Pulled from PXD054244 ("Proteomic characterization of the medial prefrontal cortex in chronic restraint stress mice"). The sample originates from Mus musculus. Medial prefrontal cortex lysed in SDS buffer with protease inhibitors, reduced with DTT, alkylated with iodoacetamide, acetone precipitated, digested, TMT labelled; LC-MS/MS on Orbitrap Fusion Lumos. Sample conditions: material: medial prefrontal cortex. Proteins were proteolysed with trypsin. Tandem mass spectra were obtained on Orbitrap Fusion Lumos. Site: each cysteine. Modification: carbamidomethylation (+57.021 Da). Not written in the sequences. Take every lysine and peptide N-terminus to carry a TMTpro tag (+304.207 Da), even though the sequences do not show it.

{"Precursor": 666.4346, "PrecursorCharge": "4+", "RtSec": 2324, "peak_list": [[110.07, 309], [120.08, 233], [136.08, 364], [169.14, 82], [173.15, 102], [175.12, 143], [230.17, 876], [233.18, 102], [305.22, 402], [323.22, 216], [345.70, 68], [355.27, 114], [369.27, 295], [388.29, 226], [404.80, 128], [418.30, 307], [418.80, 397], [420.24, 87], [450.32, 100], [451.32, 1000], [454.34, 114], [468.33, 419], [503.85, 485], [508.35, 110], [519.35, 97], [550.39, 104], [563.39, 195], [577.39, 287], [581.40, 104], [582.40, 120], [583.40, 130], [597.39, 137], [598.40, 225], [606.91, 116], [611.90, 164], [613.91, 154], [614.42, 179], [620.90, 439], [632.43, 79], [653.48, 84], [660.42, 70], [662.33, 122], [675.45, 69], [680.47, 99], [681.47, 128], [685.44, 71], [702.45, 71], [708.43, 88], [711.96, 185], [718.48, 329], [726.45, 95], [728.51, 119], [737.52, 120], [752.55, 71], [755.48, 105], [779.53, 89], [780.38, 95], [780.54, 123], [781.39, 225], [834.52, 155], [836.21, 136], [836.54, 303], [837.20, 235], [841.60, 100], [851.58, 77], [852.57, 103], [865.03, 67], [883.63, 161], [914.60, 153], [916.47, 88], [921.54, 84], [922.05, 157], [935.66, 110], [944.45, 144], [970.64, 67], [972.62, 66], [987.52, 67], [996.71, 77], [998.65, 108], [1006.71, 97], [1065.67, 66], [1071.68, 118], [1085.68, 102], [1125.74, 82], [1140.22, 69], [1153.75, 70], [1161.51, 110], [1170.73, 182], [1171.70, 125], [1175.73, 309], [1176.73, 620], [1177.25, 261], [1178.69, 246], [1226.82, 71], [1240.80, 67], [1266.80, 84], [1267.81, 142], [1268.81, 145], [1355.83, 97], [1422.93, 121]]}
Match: KVVAFSPVTELKK, almost certain
PTMs: only the fixed ones; Monoisotopic mass: 2661.6939 Da; Intensity explained: 34%; Species: Mus musculus; Observed mass: 2661.709 Da; Order not shown by the fragments: P7-V8
Fragment annotation:
y1+	451.32
y2+	883.63
y3+	996.71
y4+	1125.74
y4++	563.39
y5+	1226.82
y5++	613.91
y7+	1422.93
y7++	711.96
y8++	755.48
b1+	737.52
b1++	369.27
b2++	418.80
b3+	935.66
b3++	468.33
b4+	1006.71
b4++	503.85
b5+	1153.75
b5++	577.39
b6+	1240.80
b6++	620.90
b6-H2O++	611.90
b7-H2O++	660.42
int(PVTELK)	972.62
immonium F	120.08
cleaved tag	305.22